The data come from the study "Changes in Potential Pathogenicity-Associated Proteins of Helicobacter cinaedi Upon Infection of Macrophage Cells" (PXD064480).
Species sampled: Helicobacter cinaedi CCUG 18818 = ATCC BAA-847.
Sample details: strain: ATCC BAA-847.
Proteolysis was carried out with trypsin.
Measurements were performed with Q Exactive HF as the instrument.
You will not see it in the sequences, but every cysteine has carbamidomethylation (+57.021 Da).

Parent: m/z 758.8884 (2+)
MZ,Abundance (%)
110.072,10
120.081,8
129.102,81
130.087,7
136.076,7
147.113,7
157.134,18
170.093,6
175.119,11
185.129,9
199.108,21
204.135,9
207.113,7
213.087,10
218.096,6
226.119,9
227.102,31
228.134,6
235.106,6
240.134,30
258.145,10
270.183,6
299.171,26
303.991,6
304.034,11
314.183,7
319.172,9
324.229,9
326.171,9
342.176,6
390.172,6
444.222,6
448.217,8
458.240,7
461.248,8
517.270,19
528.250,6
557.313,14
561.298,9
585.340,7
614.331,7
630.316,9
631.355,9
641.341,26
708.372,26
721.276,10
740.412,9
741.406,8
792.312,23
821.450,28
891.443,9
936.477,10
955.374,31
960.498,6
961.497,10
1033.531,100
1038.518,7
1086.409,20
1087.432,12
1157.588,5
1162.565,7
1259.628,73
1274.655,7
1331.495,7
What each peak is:
120.081: imm F
175.119: y1
240.134: b2-H2O
258.145: b2
319.172: y3
326.171: internal-PDI
448.217: y4
517.270: y9 2+
561.298: y5
630.316: y11 2+
708.372: y6
821.450: y7
936.477: y8
1033.531: y9
1162.565: y10
1259.628: y11
Peptide matches:
  KEPEPDIFIESGR (very strong)
Mods: none; Precursor error: +3.5 ppm; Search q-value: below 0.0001; Protein match: Arginine decarboxylase (speA, A0AAI8QI58); Stretches of unproven order: K1-E2, S11-G12